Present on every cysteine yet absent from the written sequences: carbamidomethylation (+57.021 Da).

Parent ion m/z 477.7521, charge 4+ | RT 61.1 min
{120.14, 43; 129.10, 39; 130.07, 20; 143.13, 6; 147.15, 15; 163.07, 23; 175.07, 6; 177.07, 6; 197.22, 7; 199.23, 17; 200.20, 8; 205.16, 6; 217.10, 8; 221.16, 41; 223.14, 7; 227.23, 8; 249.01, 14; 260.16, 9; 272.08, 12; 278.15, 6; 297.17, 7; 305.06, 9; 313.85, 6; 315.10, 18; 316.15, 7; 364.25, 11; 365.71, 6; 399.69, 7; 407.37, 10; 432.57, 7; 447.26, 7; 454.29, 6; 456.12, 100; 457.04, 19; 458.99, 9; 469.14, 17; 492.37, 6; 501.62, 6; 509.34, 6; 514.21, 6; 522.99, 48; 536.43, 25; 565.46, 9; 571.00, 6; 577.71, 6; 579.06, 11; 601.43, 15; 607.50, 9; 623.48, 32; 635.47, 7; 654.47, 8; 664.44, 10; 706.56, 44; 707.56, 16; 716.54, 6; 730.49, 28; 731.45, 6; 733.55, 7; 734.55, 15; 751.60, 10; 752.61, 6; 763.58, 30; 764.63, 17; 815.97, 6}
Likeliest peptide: AKDPREAFEIQSEFLK [0.99]
Calculated monoisotopic mass: 1906.9789 Da
Intensity explained: 27%
Backbone bonds with an ion: 7 of 15
Precursor neutral mass: 1906.979 Da
Peak annotations:
522.99	b9^2
120.14	Imm-F
129.10	y1-H2O
623.48	y5
536.43	y4
315.10	b3
147.15	y1
407.37	y3
751.60	y6 or b13^2
260.16	y2
297.17	b3-H2O

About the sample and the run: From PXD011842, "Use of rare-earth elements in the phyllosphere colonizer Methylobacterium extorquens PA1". Biological source: Methylorubrum extorquens PA1. Recorded for this sample: strain: PA1; material: bacterial cells. Digest: trypsin. For these measurements the instrument was Orbitrap Fusion and fragmentation was done by HCD. Fragment tolerance: 0.5 m/z.